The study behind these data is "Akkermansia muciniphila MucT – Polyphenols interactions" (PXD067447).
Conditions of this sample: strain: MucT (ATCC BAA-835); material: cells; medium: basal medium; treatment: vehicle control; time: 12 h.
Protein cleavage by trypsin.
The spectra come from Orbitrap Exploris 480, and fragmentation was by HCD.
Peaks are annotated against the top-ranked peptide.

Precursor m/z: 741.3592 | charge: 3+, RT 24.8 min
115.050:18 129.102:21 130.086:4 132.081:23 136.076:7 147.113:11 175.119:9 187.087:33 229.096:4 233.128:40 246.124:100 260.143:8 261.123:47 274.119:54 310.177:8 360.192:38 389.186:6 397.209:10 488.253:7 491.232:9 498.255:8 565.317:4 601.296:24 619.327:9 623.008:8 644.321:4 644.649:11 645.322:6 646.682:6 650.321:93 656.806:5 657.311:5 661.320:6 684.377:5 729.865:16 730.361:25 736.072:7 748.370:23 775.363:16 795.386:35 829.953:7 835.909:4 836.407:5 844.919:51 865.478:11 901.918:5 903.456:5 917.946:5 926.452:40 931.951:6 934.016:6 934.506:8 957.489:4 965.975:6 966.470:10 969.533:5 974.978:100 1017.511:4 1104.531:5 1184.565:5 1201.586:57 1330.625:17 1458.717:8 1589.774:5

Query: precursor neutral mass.
Computed: 2221.056 Da. Method: (m/z − 1.00728) × 3.

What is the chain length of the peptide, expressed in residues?
18 residues long.

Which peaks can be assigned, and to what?
mz,ion
147.113,y1
310.177,y2
397.209,y3
498.255,y4
661.320,y5
775.363,y6
903.456,y7
1104.531,y9
1201.586,y10
601.296,y10(2+)
1330.625,y11
1458.717,y12
729.865,y12(2+)
1589.774,y13
795.386,y13(2+)
844.919,y14(2+)
926.452,y15(2+)
974.978,y16(2+)
650.321,y16(3+)
274.119,b2
129.102,y1-18
130.086,y1-17
1184.565,y10-17
656.806,y11-18(2+)
657.311,y11-17(2+)
835.909,y14-18(2+)
836.407,y14-17(2+)
917.946,y15-17(2+)
965.975,y16-18(2+)
966.470,y16-17(2+)
246.124,a2
233.128,PY-28 internal
260.143,MK internal
261.123,PY internal
360.192,PYV internal
389.186,MKE internal
488.253,VMKE internal
491.232,PYVM internal
619.327,PYVMK internal
748.370,PYVMKE internal
136.076,Y immonium
730.361,y12(2+) M+1

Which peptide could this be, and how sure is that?
SWPYVMKEPSNKNYTSYK (near certain, 99%)